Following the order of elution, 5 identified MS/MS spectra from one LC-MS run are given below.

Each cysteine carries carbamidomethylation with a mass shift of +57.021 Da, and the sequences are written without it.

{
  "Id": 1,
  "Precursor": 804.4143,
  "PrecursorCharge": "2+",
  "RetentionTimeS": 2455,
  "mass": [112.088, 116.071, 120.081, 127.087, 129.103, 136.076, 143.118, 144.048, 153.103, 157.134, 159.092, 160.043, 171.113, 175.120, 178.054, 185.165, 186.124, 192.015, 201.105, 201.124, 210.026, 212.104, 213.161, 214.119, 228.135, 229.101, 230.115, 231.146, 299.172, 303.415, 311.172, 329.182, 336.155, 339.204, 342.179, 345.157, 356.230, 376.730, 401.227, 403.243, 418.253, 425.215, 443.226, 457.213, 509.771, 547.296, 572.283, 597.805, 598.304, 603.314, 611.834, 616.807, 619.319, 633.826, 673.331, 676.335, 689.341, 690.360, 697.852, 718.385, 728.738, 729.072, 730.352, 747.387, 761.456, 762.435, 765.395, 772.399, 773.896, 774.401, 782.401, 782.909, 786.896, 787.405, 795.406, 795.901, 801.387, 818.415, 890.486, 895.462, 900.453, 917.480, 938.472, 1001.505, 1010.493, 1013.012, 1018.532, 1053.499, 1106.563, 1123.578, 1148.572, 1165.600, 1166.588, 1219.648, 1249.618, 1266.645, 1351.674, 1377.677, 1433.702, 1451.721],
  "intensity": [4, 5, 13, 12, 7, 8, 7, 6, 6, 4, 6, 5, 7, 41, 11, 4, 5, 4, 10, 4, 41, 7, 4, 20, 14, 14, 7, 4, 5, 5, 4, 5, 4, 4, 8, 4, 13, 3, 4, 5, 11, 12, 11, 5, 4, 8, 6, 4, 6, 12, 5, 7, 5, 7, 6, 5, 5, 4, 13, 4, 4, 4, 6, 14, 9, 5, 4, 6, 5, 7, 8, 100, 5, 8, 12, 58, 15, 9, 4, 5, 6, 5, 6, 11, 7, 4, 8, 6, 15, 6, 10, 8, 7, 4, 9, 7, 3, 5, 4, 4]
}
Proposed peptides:
1. (carb)-AVQTFTVAAEESRR (confidence 0.85)
2. none of these (confidence 0.15)
Matched peaks: precursor-NH3^2 at 795.901 | y1 at 175.120 | b2 at 214.119 | y7-NH3 at 801.387 | VQ internal at 228.135 | y6 at 747.387 | y12^2 at 697.852 | imm(F) at 120.081 | precursor-H2O^2 at 795.406 | b4-H2O at 425.215 | y9-NH3 at 1001.505 | b4 at 443.226 | y3 at 418.253 | y10-NH3 at 1148.572 | y7 at 818.415 | y11-NH3 at 1249.618 | y4 at 547.296 | b3 at 342.179 | y9 at 1018.532 | y10 at 1165.600 | VA internal at 171.113 | y11^2 at 633.826 | VA-CO internal at 143.118 | QT-H2O internal at 212.104 | y11 at 1266.645 | QT internal at 230.115 | b6-H2O at 673.331 | b7-H2O at 772.399 | y8-NH3 at 900.453 | y6-NH3 at 730.352 | b5-H2O at 572.283 | y5 at 676.335 | y12-NH3 at 1377.677 | y12-NH3^2 at 689.341 | y8 at 917.480 | a2 at 186.124 | VQT internal at 329.182 | b13 at 1433.702 | VQT-H2O internal at 311.172 | imm(R-NH3) at 112.088 | y9^2 at 509.771 | TV internal at 201.124 | y3-NH3 at 401.227

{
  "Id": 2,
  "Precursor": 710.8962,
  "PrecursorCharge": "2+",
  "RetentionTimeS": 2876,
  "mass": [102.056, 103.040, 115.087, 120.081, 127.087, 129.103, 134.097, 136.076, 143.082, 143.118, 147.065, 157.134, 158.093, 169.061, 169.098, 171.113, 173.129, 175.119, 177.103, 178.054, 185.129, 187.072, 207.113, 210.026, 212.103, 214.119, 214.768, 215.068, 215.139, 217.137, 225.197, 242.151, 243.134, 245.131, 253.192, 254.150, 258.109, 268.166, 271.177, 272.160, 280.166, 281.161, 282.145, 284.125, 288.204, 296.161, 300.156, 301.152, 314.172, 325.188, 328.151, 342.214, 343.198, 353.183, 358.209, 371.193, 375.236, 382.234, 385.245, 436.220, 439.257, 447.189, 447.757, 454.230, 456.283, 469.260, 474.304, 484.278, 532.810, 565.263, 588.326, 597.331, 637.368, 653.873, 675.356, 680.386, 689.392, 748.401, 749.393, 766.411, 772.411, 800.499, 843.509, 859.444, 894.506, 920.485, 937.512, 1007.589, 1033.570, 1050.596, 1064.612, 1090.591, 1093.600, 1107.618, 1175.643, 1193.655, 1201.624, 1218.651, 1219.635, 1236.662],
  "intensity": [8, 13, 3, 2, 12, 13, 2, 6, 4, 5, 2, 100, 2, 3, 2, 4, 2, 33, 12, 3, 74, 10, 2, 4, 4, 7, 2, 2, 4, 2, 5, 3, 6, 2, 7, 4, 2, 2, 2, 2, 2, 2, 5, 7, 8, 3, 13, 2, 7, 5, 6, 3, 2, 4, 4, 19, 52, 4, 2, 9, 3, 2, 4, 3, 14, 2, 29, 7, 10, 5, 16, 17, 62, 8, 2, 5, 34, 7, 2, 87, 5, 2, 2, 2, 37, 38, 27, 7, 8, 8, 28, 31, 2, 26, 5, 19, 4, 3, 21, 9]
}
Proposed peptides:
1. ALEGLK(carb)EYVSIR (confidence 0.90)
Matched peaks: a2 at 157.134 | y6 at 766.411 | b2 at 185.129 | y5 at 637.368 | y3 at 375.236 | y7-NH3 at 920.485 | y1 at 175.119 | y9-NH3 at 1090.591 | y4 at 474.304 | y7 at 937.512 | y9 at 1107.618 | y10-NH3 at 1219.635 | b4 at 371.193 | a5 at 456.283 | LEG internal at 300.156 | EG internal at 187.072 | y10 at 1236.662 | y2 at 288.204 | y8 at 1050.596 | y8-NH3 at 1033.570 | imm(E) at 102.056 | b3 at 314.172 | b5 at 484.278 | y6-H2O at 748.401 | imm(Y) at 136.076 | LE internal at 243.134 | GL-CO internal at 143.118 | LEG-H2O internal at 282.145 | b4-H2O at 353.183 | LE-CO internal at 215.139 | GL internal at 171.113 | y3-NH3 at 358.209 | GLK(carb) internal at 342.214 | y10-H2O at 1218.651 | EG-H2O internal at 169.061 | b3-H2O at 296.161 | K(carb)E internal at 301.152 | y2-NH3 at 271.177 | y7^2 at 469.260 | a4 at 343.198 | y1-NH3 at 158.093

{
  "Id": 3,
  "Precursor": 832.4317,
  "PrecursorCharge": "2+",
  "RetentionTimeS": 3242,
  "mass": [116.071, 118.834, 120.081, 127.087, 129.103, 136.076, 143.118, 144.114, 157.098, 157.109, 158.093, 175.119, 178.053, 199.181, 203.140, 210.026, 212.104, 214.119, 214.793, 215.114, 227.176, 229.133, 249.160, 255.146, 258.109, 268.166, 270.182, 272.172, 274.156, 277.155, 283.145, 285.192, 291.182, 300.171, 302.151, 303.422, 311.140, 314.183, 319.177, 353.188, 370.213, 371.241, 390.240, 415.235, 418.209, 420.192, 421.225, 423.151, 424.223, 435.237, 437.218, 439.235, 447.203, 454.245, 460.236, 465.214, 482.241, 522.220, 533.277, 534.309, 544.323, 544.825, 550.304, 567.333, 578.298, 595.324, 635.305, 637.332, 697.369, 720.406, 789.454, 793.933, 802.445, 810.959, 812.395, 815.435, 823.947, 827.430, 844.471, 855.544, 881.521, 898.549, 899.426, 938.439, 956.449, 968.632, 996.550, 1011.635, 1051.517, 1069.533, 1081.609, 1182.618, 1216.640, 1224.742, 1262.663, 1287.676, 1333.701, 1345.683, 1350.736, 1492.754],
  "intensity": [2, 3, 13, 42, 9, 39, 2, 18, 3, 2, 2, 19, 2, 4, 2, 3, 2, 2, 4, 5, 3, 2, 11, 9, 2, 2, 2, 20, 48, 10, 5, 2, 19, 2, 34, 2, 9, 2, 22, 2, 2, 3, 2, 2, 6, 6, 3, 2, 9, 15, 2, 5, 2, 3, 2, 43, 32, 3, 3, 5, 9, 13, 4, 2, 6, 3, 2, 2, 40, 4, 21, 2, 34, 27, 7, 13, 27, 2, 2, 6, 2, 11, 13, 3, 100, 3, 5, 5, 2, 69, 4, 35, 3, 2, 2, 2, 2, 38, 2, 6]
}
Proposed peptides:
1. K(carb)FYLLGSDYVYPR (confidence 0.90)
Matched peaks: y8 at 956.449 | y9 at 1069.533 | b3-NH3 at 465.214 | y5 at 697.369 | imm(Y) at 136.076 | y11 at 1345.683 | y10 at 1182.618 | b2-NH3 at 302.151 | b3 at 482.241 | b2 at 319.177 | y2 at 272.172 | y1 at 175.119 | a2 at 291.182 | a1 at 144.114 | y3 at 435.237 | imm(F) at 120.081 | y7 at 899.426 | YL-CO internal at 249.160 | YL internal at 277.155 | y2-NH3 at 255.146 | FY internal at 311.140 | FYL internal at 424.223 | y6 at 812.395 | y12 at 1492.754 | b4-NH3 at 578.298 | y3-NH3 at 418.209 | FY-CO internal at 283.145 | y4 at 534.309 | LL-CO internal at 199.181 | LL internal at 227.176 | b4 at 595.324 | y8-H2O at 938.439 | a3 at 454.245 | y9-H2O at 1051.517 | a4 at 567.333 | GSDY internal at 423.151 | y1-NH3 at 158.093 | y1-H2O at 157.109 | YLL internal at 390.240

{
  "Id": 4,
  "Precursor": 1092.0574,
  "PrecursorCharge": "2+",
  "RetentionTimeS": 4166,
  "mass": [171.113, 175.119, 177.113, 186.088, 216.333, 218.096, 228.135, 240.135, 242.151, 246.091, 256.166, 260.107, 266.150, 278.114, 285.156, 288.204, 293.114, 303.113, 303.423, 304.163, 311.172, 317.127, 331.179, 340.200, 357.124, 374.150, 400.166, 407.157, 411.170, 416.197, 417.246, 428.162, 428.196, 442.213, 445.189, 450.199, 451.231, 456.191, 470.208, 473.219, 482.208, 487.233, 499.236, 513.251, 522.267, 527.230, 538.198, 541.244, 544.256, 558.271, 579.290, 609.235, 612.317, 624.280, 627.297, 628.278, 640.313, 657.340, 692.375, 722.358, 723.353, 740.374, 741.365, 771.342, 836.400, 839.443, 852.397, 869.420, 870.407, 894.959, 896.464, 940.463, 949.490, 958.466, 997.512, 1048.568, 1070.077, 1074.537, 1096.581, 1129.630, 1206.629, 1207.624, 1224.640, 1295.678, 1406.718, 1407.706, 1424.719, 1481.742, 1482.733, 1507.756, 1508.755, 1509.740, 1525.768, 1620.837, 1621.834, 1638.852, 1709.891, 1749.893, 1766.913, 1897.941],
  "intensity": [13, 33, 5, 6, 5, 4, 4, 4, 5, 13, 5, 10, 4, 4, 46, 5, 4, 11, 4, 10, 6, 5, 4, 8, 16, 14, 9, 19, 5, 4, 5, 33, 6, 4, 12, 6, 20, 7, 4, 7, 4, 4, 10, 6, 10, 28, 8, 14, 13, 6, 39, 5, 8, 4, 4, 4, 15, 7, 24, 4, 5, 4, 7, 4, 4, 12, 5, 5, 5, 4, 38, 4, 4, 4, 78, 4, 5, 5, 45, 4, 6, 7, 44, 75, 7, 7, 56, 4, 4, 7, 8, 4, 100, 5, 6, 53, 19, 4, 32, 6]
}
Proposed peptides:
1. VANMGALTEAQVTGFLGAFER via the M+1 peak (confidence 0.99)
Matched peaks: y14 at 1525.768 | y9 at 997.512 | y12 at 1295.678 | y13 at 1424.719 | y15 at 1638.852 | b3 at 285.156 | y10 at 1096.581 | y11 at 1224.640 | y5 at 579.290 | y8 at 896.464 | y1 at 175.119 | y17 at 1766.913 | b6-NH3 at 527.230 | y6 at 692.375 | y3 at 451.231 | y16 at 1709.891 | b7-NH3 at 640.313 | ANMG internal at 374.150 | NM internal at 246.091 | b2 at 171.113 | b6 at 544.256 | y7 at 839.443 | NMG internal at 303.113 | y4 at 522.267 | MGA internal at 260.107 | y2 at 304.163 | y14-NH3 at 1508.755 | b5 at 473.219 | b7 at 657.340 | b5-NH3 at 456.191 | y13-NH3 at 1407.706 | y11-NH3 at 1207.624 | y13-H2O at 1406.718 | y14-H2O at 1507.756 | b8-NH3 at 741.365 | y15-NH3 at 1621.834 | AN internal at 186.088 | y18 at 1897.941 | y11-H2O at 1206.629 | GAL internal at 242.151 | b9-NH3 at 870.407 | b9-H2O at 869.420 | ANM internal at 317.127 | y15-H2O at 1620.837 | b10 at 958.466 | QV internal at 228.135 | b10-H2O at 940.463 | y17-NH3 at 1749.893 | b4 at 416.197 | b8-H2O at 740.374 | NM-CO internal at 218.096

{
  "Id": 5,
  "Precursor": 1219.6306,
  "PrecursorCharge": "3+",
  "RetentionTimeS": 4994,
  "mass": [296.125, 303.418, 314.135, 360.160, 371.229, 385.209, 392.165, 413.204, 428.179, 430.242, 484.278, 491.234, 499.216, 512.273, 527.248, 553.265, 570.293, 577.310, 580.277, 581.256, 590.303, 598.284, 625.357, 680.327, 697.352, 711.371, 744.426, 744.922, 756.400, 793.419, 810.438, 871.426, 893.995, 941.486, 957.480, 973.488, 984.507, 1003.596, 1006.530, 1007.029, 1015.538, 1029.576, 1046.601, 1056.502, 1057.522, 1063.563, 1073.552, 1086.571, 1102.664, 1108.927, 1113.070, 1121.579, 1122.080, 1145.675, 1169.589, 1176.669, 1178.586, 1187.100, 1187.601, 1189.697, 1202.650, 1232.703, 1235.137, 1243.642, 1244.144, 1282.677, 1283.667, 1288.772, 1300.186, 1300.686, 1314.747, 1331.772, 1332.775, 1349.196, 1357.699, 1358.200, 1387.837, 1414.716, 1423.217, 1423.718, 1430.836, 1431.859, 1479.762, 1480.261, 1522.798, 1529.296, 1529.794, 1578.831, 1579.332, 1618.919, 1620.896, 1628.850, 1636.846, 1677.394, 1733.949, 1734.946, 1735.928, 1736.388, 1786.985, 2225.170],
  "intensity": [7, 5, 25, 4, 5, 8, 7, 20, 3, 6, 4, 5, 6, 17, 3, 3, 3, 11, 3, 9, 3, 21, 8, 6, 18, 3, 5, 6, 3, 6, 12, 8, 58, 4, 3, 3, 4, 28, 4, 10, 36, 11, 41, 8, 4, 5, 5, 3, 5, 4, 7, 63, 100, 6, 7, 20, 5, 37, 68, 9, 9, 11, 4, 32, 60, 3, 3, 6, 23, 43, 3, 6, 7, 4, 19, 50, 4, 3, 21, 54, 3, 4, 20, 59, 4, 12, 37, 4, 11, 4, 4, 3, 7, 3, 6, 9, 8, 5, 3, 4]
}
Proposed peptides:
1. ANPTDVVLMDILMPDQDGLESILALRQEFPSAR via the M+2 peak (confidence 0.90)
Matched peaks: y20^2 M+1 at 1122.080 | y21^2 M+1 at 1187.601 | y20^2 at 1121.579 | y22^2 M+1 at 1244.144 | y26^2 M+1 at 1480.261 | y16^2 at 893.995 | y25^2 M+1 at 1423.718 | y24^2 M+1 at 1358.200 | y23^2 M+1 at 1300.686 | y27^2 M+1 at 1529.794 | y21^2 at 1187.100 | y18^2 at 1015.538 | y22^2 at 1243.642 | PTD internal at 314.135 | y23^2 at 1300.186 | b6 at 598.284 | y25^2 at 1423.217 | y26^2 at 1479.762 | PTDV internal at 413.204 | y24^2 at 1357.699 | b7 at 697.352 | PTDVV internal at 512.273 | y27^2 at 1529.296 | b8 at 810.438 | y28^2 M+1 at 1579.332 | y5 at 577.310 | y18-NH3^2 at 1007.029 | b6-NH3 at 581.256 | PTDVVL internal at 625.357 | b10 at 1056.502 | PTD-H2O internal at 296.125 | y20-NH3^2 at 1113.070 | b11 at 1169.589 | b7-NH3 at 680.327 | y13^2 M+1 at 744.922 | b5 at 499.216 | y4 at 430.242 | y21-NH3^2 at 1178.586 | y13^2 at 744.426 | y24-NH3^2 at 1349.196 | b9 at 941.486 | y18-H2O^2 at 1006.530 | LMD internal at 360.160 | y22-NH3^2 at 1235.137 | y28^2 at 1578.831 | b6-H2O at 580.277 | y8-NH3 at 973.488 | y16 at 1786.985 | y25-NH3^2 at 1414.716 | a6 at 570.293 | NPTD internal at 428.179 | y9-NH3 at 1086.571 | b12 at 1282.677

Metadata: Origin (species): Candidatus Nitrospira inopinata. Proteomics of the comammox bacterium Nitrospira inopinata grown on guanidine or ammonium as sole substrate. The design compares protein expression between the two substrate treatments, with replicate cultures. The protease here was trypsin. Acquisition details: instrument Q Exactive HF, fragmentation HCD.